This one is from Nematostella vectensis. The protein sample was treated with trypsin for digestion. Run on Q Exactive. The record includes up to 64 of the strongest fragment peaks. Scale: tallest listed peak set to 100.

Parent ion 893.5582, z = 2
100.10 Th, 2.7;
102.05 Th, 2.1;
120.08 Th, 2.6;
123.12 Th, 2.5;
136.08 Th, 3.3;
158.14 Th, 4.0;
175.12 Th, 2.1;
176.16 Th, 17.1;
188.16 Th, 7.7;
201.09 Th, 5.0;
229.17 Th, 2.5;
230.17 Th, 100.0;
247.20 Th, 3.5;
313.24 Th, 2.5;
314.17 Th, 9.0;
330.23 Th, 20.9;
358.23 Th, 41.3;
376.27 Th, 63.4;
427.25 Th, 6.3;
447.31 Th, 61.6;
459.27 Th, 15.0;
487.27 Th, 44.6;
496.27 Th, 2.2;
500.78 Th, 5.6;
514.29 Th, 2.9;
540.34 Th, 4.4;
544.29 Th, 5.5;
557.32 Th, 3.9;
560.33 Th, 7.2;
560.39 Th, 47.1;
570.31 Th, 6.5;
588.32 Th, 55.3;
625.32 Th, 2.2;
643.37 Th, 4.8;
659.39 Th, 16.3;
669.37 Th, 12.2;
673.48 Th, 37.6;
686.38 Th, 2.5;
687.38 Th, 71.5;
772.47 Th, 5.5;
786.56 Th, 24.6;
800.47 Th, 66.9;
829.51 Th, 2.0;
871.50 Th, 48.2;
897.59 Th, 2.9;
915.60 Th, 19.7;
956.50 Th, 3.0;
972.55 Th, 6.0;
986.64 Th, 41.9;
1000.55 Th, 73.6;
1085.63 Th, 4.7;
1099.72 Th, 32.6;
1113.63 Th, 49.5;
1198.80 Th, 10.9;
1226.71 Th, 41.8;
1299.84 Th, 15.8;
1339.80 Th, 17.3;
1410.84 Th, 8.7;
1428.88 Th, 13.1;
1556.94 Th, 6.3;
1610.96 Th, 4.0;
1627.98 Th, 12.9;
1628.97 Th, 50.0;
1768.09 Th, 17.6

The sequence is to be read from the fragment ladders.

The neutral mass is 1785.102 Da for the 2+ precursor at m/z 893.5582.

Take water plus a proton (19.018) as the start and read the y series from the C-terminus:
y1 376.27: +357.25 = K(+229.16)
y2 447.31: +71.04 = A
y3 560.39: +113.08 = L/I
y4 673.48: +113.09 = L/I
y5 786.56: +113.08 = L/I
y6 915.60: +129.04 = E
y7 986.64: +71.04 = A
y8 1099.72: +113.08 = L/I
y9 1198.80: +99.08 = V
y10 1299.84: +101.04 = T
y11 1428.88: +129.04 = E
Taking the last y ion from MH+ leaves 357.23 = Q with the terminal +229.16

Reading from the N-terminal end, the b series starts at a proton (1.007):
b1 358.23: +357.22 = Q with the terminal +229.16
b2 487.27: +129.04 = E
b3 588.32: +101.05 = T
b4 687.38: +99.06 = V
b5 800.47: +113.09 = L/I
b6 871.50: +71.03 = A
b7 1000.55: +129.05 = E
b8 1113.63: +113.08 = L/I
b9 1226.71: +113.08 = L/I
b10 1339.80: +113.09 = L/I
b11 1410.84: +71.04 = A
Taking water and the last b ion from MH+ leaves 357.26 = K(+229.16)

Peptide match [TMT6plex]-QETVIAEILLAK[TMT6plex]; calc. mass 1785.102 Da. The masses do not tell L from I, so that choice is not read from the ladders.

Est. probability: 99%
Peaks accounted for:
mz,ion
102.05,imm(E)
201.09,int. AE
230.17,tag ion
314.17,int. IAE
330.23,a1
358.23,b1
376.27,y1
427.25,int. IAEI
447.31,y2
459.27,a2
487.27,b2
560.33,a3
560.39,y3
570.31,b3-H2O
588.32,b3
659.39,a4
669.37,b4-H2O
673.48,y4
687.38,b4
772.47,a5
786.56,y5
800.47,b5
871.50,b6
897.59,y6-H2O
915.60,y6
972.55,a7
986.64,y7
1000.55,b7
1085.63,a8
1099.72,y8
1113.63,b8
1198.80,y9
1226.71,b9
1299.84,y10
1339.80,b10
1410.84,b11
1428.88,y11